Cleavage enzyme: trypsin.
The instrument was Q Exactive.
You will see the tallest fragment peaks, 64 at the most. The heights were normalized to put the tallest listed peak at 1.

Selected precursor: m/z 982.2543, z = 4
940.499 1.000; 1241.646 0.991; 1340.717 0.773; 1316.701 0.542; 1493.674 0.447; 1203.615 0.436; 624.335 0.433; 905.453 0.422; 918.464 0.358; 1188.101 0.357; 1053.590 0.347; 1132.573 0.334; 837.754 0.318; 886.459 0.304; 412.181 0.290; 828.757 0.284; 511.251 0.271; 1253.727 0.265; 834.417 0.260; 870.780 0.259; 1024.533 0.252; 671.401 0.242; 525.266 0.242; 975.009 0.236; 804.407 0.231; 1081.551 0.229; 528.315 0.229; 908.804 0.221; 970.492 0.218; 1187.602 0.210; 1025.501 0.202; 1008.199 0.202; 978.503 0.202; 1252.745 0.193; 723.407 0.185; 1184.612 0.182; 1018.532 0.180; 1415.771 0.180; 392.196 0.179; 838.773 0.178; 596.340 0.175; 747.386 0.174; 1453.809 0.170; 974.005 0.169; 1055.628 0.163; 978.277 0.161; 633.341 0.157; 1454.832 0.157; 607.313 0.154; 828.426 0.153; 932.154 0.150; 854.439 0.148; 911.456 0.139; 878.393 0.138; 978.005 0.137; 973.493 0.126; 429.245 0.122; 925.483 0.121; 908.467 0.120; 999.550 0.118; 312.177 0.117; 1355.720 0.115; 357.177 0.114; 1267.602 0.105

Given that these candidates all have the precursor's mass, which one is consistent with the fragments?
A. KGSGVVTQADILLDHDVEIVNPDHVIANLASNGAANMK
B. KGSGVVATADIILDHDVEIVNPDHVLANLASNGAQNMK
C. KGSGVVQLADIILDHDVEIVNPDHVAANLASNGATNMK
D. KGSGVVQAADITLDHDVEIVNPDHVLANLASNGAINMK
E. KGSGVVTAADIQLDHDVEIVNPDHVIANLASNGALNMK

Which one? E, KGSGVVTAADIQLDHDVEIVNPDHVIANLASNGALNMK.

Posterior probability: 99%
Fragment ions: y13 at 1316.701, y12 at 1203.615, y9 at 905.453, b18(2+) at 918.464, b23(2+)+i at 1188.101, y11 at 1132.573, b24(3+) at 837.754, b10 at 886.459, y8 at 834.417, b25(3+) at 870.780, b20(2+) at 1024.533, b19(2+) at 975.009, b16(2+) at 804.407, b21(2+) at 1081.551, b6 at 528.315, b26(3+)+i at 908.804, b23(2+) at 1187.602, y10 at 1018.532, y14 at 1415.771, y3 at 392.196, y7 at 747.386, y6 at 633.341, b27(3+) at 932.154, precursor-NH3(4+) at 978.005, b5 at 429.245, b26(3+) at 908.467, b11 at 999.550, b14 at 1355.720, internal-DIQ at 357.177